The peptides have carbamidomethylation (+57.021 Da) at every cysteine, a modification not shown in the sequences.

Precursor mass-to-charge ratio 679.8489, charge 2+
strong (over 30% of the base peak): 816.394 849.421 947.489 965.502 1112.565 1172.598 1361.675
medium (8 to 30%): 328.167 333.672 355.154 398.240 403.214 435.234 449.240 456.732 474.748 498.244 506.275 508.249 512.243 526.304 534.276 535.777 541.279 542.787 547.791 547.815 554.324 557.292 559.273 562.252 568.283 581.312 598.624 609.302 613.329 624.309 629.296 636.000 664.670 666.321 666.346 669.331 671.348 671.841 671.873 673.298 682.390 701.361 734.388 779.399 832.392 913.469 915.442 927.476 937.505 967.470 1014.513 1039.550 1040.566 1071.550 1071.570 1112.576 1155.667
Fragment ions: 701.36 is y6; 816.39 is y7; 915.44 is y8; 1014.51 is y9; 1071.55 is y10; 1172.60 is y11; 965.50 is b10; 1112.58 is b11; 613.33 is b12²⁺; 947.49 is b10-H2O; 547.79 is b11-H2O²⁺; 937.51 is a10; 671.35 is precursor-NH3²⁺
Candidate sequences:
1. SVTGVVDHGLFLD (0.99)
Calculated monoisotopic mass: 1357.6878 Da
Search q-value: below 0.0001
Protein match: Ribose-5-phosphate isomerase A (rpiA, B8GYT0)
Taxon: Caulobacter vibrioides
Precursor neutral mass: 1357.683 Da

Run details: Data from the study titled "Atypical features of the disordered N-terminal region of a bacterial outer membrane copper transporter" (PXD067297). The biological source of the sample is Caulobacter vibrioides NA1000. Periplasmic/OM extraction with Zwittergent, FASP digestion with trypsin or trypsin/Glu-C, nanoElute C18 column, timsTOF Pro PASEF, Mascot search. Experimental condition: strain: NA1000; medium: PYE. Protease used: trypsin. Run on timsTOF Pro.